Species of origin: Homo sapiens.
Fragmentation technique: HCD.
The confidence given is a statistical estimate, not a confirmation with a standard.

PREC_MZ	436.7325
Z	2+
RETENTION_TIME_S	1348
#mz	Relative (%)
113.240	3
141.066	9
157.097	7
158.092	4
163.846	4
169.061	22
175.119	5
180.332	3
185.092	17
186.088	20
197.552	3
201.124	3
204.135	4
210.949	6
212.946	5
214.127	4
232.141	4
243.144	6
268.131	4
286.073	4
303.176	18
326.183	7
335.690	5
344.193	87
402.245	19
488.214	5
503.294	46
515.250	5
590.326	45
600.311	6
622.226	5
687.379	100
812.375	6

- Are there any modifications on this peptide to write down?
  The answer is no.

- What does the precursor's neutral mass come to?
  The expression (m/z − 1.00728) × 2 evaluates to 871.450 Da.

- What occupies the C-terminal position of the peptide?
  Arginine (R).

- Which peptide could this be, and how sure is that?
  ANPSTVAGR (prob. 0.99)

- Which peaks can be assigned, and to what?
  157.097,int PS-CO
158.092,a2
169.061,b2-NH3
175.119,y1
185.092,int PS
186.088,b2
201.124,int TV
232.141,y2
243.144,y5-H2O++
303.176,y3
344.193,y7++
402.245,y4
503.294,y5
590.326,y6
687.379,y7

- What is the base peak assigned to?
  At m/z 687.379 the ion is y7, which denotes the last 7 residues (PSTVAGR), charge 1+.